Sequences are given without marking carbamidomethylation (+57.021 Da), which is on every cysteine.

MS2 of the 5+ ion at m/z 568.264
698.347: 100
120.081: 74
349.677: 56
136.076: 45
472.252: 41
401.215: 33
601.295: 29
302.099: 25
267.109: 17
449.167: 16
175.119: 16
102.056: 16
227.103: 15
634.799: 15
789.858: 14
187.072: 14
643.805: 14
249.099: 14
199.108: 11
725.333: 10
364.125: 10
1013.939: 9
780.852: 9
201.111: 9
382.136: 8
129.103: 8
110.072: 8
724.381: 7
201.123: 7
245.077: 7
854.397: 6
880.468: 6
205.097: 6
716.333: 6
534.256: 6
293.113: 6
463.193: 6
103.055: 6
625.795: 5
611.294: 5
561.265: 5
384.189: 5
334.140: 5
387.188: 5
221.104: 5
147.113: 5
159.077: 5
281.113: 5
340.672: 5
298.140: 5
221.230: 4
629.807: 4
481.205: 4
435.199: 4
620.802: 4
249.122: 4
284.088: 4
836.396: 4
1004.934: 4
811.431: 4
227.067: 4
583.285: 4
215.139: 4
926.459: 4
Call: EHDVKKEDGTFYEFGEDIPEAPER
P(correct): 99%
Chemical formula: C125H181N31O45
Intensity explained: 88%
Bonds covered: 13 of 23
Species: Homo sapiens
Precursor neutral mass: 2836.284 Da
Annotation: 102.056 is a(1) | 110.072 is imm(H) | 120.081 is imm(F) | 136.076 is imm(Y) | 159.077 is GT internal | 175.119 is y(1) | 187.072 is GE internal | 199.108 is PE-CO internal | 201.111 is y(3)^2 | 205.097 is FG internal | 227.067 is ED-H2O internal | 227.103 is PE internal | 245.077 is ED internal | 249.099 is b(2)-H2O | 249.122 is TF internal | 267.109 is b(2) | 284.088 is EDG-H2O internal | 293.113 is YE internal | 298.140 is PEA internal | 302.099 is EDG internal | 334.140 is EFG internal | 340.672 is y(6)-H2O^2 | 349.677 is y(6)^2 | 364.125 is b(3)-H2O | 382.136 is b(3) | 384.189 is y(3)-NH3 | 401.215 is y(3) | 449.167 is FGED internal | 463.193 is b(4)-H2O | 472.252 is y(4) | 481.205 is b(4) | 561.265 is b(10)-H2O^2 | 583.285 is y(5)-H2O | 601.295 is y(5) | 634.799 is b(11)-H2O^2 | 643.805 is b(11)^2 | 698.347 is y(6) | 716.333 is b(12)-H2O^2 | 725.333 is b(12)^2 | 780.852 is b(13)-H2O^2 | 789.858 is b(13)^2 | 811.431 is y(7) | 926.459 is y(8) | 1004.934 is b(17)-H2O^2 | 1013.939 is b(17)^2

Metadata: The sample analysed here came from Homo sapiens. The digesting enzyme was trypsin. Precursors were fragmented using HCD.